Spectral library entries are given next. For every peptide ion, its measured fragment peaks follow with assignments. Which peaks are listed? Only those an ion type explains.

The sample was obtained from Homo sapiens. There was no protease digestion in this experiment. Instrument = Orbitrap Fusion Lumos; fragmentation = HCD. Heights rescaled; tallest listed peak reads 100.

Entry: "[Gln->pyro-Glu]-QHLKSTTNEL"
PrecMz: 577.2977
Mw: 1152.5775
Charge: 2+
ms2:
  249.098: 100  # b2
  243.134: 69  # y2-18
  362.182: 50  # b3
  893.451: 49  # b8
  511.751: 37  # b9^2+
  447.229: 31  # b8^2+
  792.410: 29  # y7
  221.104: 28  # a2
  1022.486: 28  # b9
  779.404: 28  # b7
  568.785: 27  # parent-17^2+
  110.071: 24  # imm H
  761.397: 24  # b7-18
  132.102: 23  # y1
  244.093: 23  # NE internal
  503.236: 21  # b9-17^2+
  438.715: 20  # b8-17^2+
  490.279: 20  # b4
  216.098: 19  # TN internal
  775.387: 17  # y7-17
  774.398: 17  # y7-18
  261.145: 15  # y2
  678.356: 15  # b6
  226.082: 14  # NE-18 internal
  875.439: 13  # b8-18
  905.497: 12  # y8
  381.200: 12  # b7-18^2+
Reliability: 99%